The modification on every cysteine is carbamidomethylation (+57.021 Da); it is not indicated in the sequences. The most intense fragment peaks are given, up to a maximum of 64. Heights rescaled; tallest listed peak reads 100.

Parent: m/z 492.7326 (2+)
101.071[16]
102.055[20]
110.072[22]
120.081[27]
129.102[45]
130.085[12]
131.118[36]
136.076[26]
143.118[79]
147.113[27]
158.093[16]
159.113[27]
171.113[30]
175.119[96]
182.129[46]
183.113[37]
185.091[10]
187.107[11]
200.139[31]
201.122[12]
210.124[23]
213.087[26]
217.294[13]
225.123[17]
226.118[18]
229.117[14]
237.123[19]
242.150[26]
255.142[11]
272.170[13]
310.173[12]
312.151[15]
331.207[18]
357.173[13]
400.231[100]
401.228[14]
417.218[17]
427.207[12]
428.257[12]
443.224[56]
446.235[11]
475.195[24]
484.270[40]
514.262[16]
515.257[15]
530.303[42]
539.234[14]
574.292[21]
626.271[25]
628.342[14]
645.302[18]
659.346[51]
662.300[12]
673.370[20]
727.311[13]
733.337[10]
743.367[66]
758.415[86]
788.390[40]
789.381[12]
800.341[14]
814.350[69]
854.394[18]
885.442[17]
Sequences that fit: {"AVSTSFGCR": "confident, 99%"}
Molecular formula: C40H65N13O14S; Explained intensity: 20%; Bonds covered: 4 of 8; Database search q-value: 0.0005; Residues the ladder does not order: A1-V2, S3-T4, F6-C8
Marked peaks:
101.071[16] ?
102.055[20] ?
110.072[22] ?
120.081[27] imm. F
129.102[45] ?
130.085[12] ?
131.118[36] ?
136.076[26] ?
143.118[79] a2
147.113[27] ?
158.093[16] y1-17
159.113[27] ?
171.113[30] b2
175.119[96] y1
182.129[46] ?
183.113[37] ?
185.091[10] ?
187.107[11] ?
200.139[31] ?
201.122[12] ?
210.124[23] ?
213.087[26] ?
217.294[13] ?
225.123[17] ?
226.118[18] ?
229.117[14] ?
237.123[19] ?
242.150[26] ?
255.142[11] ?
272.170[13] ?
310.173[12] ?
312.151[15] ?
331.207[18] ?
357.173[13] ?
400.231[100] ?
401.228[14] ?
417.218[17] ?
427.207[12] ?
428.257[12] ?
443.224[56] ?
446.235[11] ?
475.195[24] ?
484.270[40] ?
514.262[16] ?
515.257[15] ?
530.303[42] ?
539.234[14] y4
574.292[21] ?
626.271[25] y5
628.342[14] ?
645.302[18] ?
659.346[51] ?
662.300[12] ?
673.370[20] ?
727.311[13] ?
733.337[10] ?
743.367[66] ?
758.415[86] ?
788.390[40] ?
789.381[12] ?
800.341[14] ?
814.350[69] y7
854.394[18] ?
885.442[17] ?

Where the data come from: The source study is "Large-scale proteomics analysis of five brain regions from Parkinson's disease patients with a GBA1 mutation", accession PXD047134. Species of origin: Homo sapiens. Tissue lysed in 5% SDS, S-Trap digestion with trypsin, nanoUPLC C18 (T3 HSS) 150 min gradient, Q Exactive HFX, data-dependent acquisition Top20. Experimental condition: material: brain tissue; clinical group: idiopathic Parkinson's disease. Proteins were proteolysed with trypsin. Spectra were acquired by HCD fragmentation.